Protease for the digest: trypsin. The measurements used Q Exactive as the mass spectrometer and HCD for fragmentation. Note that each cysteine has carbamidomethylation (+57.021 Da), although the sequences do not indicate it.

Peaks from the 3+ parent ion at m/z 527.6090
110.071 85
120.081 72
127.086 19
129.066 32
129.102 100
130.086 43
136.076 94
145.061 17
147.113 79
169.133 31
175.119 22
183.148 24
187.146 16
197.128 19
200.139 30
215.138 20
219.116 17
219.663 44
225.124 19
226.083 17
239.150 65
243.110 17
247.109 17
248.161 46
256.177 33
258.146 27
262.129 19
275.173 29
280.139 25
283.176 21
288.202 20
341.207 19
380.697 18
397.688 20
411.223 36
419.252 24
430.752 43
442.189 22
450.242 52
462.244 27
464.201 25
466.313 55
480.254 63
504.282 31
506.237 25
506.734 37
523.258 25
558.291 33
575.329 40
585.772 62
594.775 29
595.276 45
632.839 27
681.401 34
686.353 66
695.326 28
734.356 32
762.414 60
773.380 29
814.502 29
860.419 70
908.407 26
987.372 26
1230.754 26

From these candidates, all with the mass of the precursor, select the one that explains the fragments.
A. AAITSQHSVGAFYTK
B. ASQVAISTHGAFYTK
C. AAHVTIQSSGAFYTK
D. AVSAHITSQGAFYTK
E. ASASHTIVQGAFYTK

C. Per candidate, the matched b and y ions number 5 for A, 5 for B, 9 for C, 6 for D and 6 for E.

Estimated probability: 99%
Explained peaks:
* 147.113 = y1
* 248.161 = y2
* 411.223 = y3
* 558.291 = y4
* 686.353 = y6
* 773.380 = y7
* 860.419 = y8
* 280.139 = b3
* 480.254 = b5
* 129.102 = y1-H2O
* 130.086 = y1-NH3
* 262.129 = b3-H2O
* 462.244 = b5-H2O
* 575.329 = b6-H2O
* 110.071 = imm. H
* 120.081 = imm. F
* 136.076 = imm. Y